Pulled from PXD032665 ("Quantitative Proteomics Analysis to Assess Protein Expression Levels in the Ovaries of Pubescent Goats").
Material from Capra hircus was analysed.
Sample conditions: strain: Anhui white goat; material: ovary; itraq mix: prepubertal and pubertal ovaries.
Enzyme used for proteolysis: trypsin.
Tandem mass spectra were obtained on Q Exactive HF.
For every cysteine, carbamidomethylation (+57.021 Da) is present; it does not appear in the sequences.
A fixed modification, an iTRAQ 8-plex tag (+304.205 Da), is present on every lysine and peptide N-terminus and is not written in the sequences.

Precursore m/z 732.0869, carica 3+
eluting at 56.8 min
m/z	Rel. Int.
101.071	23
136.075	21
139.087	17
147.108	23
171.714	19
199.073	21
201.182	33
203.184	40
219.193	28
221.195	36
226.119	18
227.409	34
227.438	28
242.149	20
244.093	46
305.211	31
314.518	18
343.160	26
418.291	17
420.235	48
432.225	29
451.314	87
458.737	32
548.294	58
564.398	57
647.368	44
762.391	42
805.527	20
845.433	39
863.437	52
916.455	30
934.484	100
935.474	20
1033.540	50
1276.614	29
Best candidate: DQVDTAVQDLLQLK, probability 0.99
Explained intensity: 65%
Backbone bonds with an ion: 11 of 13
Source protein: Bifunctional glutamate/proline--tRNA ligase (EPRS1, A0A452FIH7)
Organism: Capra hircus
Precursor neutral mass: 2193.239 Da
Order not shown by the fragments: Q8-D9, L11-Q12
Fragment ions:
* 934.484 = b6
* 451.314 = y1
* 548.294 = b2
* 564.398 = y2
* 863.437 = b5
* 1033.540 = b7
* 420.235 = b1
* 244.093 = int. QD
* 647.368 = b3
* 762.391 = b4
* 845.433 = b5-18
* 305.211 = whole tag
* 916.455 = b6-18
* 1276.614 = b9
* 343.160 = int. QVD
* 101.071 = imm(Q)
* 242.149 = int. LQ
* 805.527 = y4